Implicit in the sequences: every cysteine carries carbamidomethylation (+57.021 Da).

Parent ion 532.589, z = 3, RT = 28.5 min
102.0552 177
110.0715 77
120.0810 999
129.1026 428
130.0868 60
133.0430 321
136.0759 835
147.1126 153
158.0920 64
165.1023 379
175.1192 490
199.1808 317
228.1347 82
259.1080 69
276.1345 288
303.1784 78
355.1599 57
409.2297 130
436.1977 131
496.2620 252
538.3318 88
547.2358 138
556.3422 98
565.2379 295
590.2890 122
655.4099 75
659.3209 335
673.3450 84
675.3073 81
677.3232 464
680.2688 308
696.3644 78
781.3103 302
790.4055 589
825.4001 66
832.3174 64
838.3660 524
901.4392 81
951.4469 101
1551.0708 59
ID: KLNVTVCTDETCR
Confidence: firm, 99%
Alternatives: none close
Monoisotopic mass: 1594.7443 Da
Cleavages seen: 7 of 12
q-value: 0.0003
From protein: Uncharacterized protein (TPE_0327, S5ZXX2)
Stretches of unproven order: K1-T5, T11-C12
Annotation: 175.1192 [y1] | 133.0430 [imm(C(cam))] | 680.2688 [y5] | 781.3103 [y6] | 565.2379 [y4] | 102.0552 [imm(E)] | 547.2358 [y4-H2O] | 436.1977 [y3] | 556.3422 [b5] | 538.3318 [b5-H2O] | 655.4099 [b6] | 158.0920 [y1-NH3]

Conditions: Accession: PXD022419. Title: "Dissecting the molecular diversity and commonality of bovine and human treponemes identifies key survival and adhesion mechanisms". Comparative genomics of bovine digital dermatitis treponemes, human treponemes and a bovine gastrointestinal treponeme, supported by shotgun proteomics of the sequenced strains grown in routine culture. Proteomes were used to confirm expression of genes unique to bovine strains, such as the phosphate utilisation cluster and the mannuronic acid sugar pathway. Sample conditions: organism: Treponema pedis; material: cell pellet. Proteins were proteolysed with trypsin. Data acquired on Q Exactive.